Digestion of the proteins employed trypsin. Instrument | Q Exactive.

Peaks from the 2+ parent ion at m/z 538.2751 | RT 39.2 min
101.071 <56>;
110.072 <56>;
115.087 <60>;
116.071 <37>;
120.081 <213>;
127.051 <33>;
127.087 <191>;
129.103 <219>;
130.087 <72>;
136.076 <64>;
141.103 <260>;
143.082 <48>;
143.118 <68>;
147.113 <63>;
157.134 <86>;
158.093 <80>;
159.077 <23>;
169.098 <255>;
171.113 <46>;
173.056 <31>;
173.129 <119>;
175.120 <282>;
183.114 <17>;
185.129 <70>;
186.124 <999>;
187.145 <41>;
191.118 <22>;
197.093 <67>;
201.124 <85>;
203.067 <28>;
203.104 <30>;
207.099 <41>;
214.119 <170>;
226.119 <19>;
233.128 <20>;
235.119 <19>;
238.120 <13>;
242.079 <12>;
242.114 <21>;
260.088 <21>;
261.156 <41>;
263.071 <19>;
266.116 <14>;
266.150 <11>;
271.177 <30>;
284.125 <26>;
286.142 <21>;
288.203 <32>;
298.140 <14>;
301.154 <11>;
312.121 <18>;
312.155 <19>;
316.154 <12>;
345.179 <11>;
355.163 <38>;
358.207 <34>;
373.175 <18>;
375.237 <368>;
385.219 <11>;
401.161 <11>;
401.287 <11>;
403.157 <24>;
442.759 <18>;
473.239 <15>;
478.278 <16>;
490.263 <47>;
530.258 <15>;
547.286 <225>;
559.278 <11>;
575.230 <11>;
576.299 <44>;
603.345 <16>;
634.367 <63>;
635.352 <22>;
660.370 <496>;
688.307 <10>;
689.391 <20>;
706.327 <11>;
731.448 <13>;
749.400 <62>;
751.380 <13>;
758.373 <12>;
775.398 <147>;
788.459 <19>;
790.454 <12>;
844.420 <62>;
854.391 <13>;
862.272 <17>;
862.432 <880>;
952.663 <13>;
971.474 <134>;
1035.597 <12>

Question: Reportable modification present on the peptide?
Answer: No.

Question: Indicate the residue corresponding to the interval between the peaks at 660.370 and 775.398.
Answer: The two peaks differ by 115.028; this matches aspartate (D), residue mass 115.027.

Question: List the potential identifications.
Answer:
* NVSDLGDSLR (very strong, 99%)

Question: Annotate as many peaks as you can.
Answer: 143.118 int. LG-CO, 158.093 y1-NH3, 171.113 int. LG, 173.056 int. GD, 173.129 int. SL-CO, 175.120 y1, 183.114 int. SL-H2O, 186.124 a2, 197.093 b2-NH3, 201.124 int. SL, 203.067 int. SD, 214.119 b2, 242.079 int. GDS-H2O, 260.088 int. GDS, 271.177 y2-NH3, 284.125 b3-NH3, 286.142 int. DLG, 288.203 y2, 298.140 int. SDL-H2O, 301.154 b3, 316.154 int. SDL, 358.207 y3-NH3, 373.175 int. SDLG, 375.237 y3, 473.239 y4-NH3, 490.263 y4, 530.258 y5-NH3, 547.286 y5, 660.370 y6, 758.373 y7-NH3, 775.398 y7, 844.420 y8-H2O, 862.432 y8

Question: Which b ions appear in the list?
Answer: b2 and b3.

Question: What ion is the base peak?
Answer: m/z 186.124 represents a2, namely the first 2 residues (NV), charge 1+, minus CO.

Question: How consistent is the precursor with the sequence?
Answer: The calculated m/z is 538.2726, so the error is +4.7 ppm.